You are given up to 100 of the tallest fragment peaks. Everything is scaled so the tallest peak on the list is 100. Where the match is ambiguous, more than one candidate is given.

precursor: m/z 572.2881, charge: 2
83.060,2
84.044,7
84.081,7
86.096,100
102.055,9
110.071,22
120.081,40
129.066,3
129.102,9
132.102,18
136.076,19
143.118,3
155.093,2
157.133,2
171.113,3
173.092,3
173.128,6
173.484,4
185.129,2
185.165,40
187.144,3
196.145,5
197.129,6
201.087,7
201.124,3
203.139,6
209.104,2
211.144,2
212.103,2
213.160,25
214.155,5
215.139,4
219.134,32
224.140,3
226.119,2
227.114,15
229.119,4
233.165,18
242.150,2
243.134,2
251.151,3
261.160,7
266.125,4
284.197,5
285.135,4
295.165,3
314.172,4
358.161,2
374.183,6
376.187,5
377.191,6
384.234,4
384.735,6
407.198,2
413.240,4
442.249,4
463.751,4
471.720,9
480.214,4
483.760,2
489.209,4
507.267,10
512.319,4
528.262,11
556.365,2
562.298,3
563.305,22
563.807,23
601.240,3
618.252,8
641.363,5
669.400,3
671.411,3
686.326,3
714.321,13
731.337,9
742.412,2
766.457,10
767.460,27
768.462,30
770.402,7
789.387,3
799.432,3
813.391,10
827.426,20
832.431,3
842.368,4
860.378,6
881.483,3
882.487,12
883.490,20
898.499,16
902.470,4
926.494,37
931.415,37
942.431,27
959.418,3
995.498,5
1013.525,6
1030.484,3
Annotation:
- 84.044: E-H2O immonium
- 86.096: L/I immonium
- 102.055: E immonium
- 110.071: H immonium
- 120.081: F immonium
- 185.165: a2
- 209.104: y2-H2O
- 213.160: b2
- 227.114: y2
- 284.197: b3
- 314.172: int. AEI
- 358.161: int. IED
- 374.183: y3
- 413.240: b4
- 489.209: y4
- 618.252: y5
- 731.337: y6
- 842.368: y7-H2O
- 860.378: y7
- 931.415: y8
- 1030.484: y9
Interpretation: IVAEIEDFHA (firm)
Mods: none; Chemical formula: C52H78N12O17; Calculated mass: 1142.5608 Da; Precursor error: +0.7 ppm; Explained intensity: 37%; Backbone bonds with an ion: 8 of 9; Taxon: Homo sapiens; Stretches of unproven order: H9-A10
Apparently also in the isolation window: RLLEEEGVSL, 2+, precursor 572.82. Ions: y1 132.102, y2 219.134, b4 512.319, b5 641.363, b6 770.402, b7 827.426, b8 926.494, b9 1013.525

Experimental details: The analysed material came from Homo sapiens. Peptides analyzed as is, no protease digest. Fragmentation: HCD; instrument: Orbitrap Fusion.